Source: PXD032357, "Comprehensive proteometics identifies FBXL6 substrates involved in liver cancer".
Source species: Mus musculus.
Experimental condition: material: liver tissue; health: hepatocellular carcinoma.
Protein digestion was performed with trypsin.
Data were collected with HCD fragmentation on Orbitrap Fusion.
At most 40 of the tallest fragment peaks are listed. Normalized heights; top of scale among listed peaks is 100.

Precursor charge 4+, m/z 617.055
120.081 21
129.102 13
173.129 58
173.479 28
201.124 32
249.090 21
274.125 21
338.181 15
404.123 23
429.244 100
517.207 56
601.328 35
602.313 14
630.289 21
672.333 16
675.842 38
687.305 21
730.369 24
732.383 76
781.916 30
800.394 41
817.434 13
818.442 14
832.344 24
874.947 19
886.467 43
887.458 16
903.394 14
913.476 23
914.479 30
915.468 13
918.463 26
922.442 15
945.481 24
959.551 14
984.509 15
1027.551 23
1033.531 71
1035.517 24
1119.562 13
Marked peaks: 429.244 y4, 672.333 y6, 1027.551 y8, 675.842 y11++, 732.383 y12++, 781.916 y13++, 817.434 y14++, 874.947 y15++, 918.463 y16++, 274.125 b2, 517.207 b4, 630.289 b5, 832.344 b7, 903.394 b8, 129.102 y1-H2O, 201.124 y2-NH3, 404.123 int C[Carbamidomethyl]DQ
Sequence: IC[Carbamidomethyl]DQISDAVLDAHLK[GG]QDPNAK
P(correct): 0.99
Modifications: carbamidomethylation on C2 and a diglycine remnant of ubiquitin on K15; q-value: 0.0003; Organism: Mus musculus; Observed mass: 2464.191 Da